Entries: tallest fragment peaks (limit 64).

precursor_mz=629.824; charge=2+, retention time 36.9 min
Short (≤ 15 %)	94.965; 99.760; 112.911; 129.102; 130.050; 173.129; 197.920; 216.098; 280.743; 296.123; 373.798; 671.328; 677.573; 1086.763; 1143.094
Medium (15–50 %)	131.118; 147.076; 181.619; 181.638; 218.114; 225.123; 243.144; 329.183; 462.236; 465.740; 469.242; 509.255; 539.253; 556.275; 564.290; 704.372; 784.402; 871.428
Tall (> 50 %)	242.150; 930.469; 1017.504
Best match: LQSPENKPFAQ (confidence 0.99)
Mods: none
Molecular formula: C56H87N15O18
Share of listed intensity explained: 63%
Backbone bonds with an ion: 6 of 10
Peptide ends: one end was not made by the enzyme
Explained peaks: 147.076 = y1 | 218.114 = y2 | 462.236 = y4 | 704.372 = y6 | 930.469 = y8 | 465.740 = y8^2 | 1017.504 = y9 | 509.255 = y9^2 | 242.150 = b2 | 329.183 = b3 | 130.050 = y1-NH3 | 225.123 = b2-NH3 | 216.098 = int QS | 243.144 = int NK | 469.242 = int PENK

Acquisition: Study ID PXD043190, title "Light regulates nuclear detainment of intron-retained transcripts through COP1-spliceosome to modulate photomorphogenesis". Organism of origin: Arabidopsis thaliana. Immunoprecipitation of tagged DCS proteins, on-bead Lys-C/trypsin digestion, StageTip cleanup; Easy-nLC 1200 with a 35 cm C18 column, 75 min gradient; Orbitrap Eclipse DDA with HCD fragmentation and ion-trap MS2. Recorded for this sample: genotype: DCS1 overexpression (YFP tag); treatment: immunoprecipitation bait DCS1 (YFP tag). The peptides come from proteins digested with trypsin. Acquired with HCD fragmentation.